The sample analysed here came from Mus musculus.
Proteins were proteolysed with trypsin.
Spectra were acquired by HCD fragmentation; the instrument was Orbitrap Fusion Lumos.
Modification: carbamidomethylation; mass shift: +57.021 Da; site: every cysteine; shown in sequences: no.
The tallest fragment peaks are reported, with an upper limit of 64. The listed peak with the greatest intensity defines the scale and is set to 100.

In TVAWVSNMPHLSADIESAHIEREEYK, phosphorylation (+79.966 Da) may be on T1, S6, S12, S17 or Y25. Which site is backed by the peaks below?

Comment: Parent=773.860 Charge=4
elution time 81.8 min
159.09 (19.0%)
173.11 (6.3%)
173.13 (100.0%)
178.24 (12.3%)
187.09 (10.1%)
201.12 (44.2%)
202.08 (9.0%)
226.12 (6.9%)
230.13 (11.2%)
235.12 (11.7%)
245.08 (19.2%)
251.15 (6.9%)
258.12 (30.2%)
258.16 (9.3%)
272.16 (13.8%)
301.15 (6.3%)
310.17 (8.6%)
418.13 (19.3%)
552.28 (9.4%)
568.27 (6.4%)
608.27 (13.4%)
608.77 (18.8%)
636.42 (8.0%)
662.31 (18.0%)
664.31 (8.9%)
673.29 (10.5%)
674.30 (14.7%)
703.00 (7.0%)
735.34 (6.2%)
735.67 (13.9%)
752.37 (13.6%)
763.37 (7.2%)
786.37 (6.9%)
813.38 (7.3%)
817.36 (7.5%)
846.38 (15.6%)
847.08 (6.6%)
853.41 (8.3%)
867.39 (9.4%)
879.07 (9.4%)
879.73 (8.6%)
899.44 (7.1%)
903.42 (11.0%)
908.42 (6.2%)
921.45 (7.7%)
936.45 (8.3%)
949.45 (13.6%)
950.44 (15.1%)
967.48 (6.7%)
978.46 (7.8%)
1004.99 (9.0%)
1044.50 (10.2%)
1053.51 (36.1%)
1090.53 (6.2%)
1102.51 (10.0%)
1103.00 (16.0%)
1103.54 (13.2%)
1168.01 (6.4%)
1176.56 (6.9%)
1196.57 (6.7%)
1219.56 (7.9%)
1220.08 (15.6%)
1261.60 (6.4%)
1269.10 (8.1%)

The position is S12, as in TVAWVSNMPHLS[+79.9663]ADIESAHIEREEYK. A fit to y12^2 at 752.37 and y10 at 1261.60 is obtained with S12 and not with S17. Modification at S12 explains y18^3 at 735.34, y18^2 at 1102.51 and y19^2 at 1168.01; modification at S6 does not. Putting the modification on S12 matches b2 at 201.12, b3 at 272.16 and y18^2 at 1102.51; putting it on T1 does not.

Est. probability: 0.98
Annotation: [(159.09, "imm(W)"), (173.13, "a2"), (201.12, "b2"), (202.08, "int. SN"), (230.13, "int. AW-CO"), (235.12, "int. PH"), (251.15, "int. HL"), (258.12, "int. AW"), (272.16, "b3"), (301.15, "int. VSN"), (310.17, "y2"), (552.28, "y8^2"), (568.27, "y4"), (735.34, "y18^3"), (735.67, "y18^3 isotope"), (752.37, "y12^2"), (853.41, "y6"), (879.07, "y22^3"), (936.45, "y16-H3PO4^2"), (949.45, "y7-NH3"), (1004.99, "y17-H3PO4^2"), (1053.51, "y18-H3PO4^2"), (1102.51, "y18^2"), (1103.54, "y8"), (1168.01, "y19^2"), (1219.56, "y21-H3PO4^2"), (1261.60, "y10"), (1269.10, "y22-H3PO4^2")]